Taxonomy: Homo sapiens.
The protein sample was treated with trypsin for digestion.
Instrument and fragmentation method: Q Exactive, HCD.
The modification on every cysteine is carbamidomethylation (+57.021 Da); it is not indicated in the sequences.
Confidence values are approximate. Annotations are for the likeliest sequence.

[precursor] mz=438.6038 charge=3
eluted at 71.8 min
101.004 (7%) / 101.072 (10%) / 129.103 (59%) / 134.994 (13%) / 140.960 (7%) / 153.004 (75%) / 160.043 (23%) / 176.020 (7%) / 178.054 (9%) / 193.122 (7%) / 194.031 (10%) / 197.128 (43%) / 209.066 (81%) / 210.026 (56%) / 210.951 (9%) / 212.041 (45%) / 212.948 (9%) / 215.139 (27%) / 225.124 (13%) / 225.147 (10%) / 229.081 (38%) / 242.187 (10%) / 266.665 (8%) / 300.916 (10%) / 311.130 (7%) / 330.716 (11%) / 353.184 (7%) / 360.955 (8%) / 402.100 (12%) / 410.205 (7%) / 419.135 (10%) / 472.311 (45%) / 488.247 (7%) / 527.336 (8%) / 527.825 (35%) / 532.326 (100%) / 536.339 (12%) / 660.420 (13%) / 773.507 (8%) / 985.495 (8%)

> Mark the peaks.
532.326 → y4
266.665 → y4^2+
660.420 → y5
330.716 → y5^2+
773.507 → y6
472.311 → y8^2+
536.339 → y9^2+
527.825 → y9-NH3^2+
225.124 → b2-H2O
353.184 → b3-H2O
410.205 → b4-H2O
215.139 → a2
101.072 → Q immonium

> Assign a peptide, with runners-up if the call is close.
ELQGLLKPLFR
How sure: 99%

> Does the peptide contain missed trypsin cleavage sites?
None were missed.

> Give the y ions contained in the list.
y4, y5, y6, y8 and y9.

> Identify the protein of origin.
Mucin-16 (MUC16, Q8WXI7), residues 12105 to 12115.

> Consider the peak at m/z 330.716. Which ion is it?
m/z 330.716 is identified as y5^2+, representing the last 5 residues (KPLFR), charge 2+.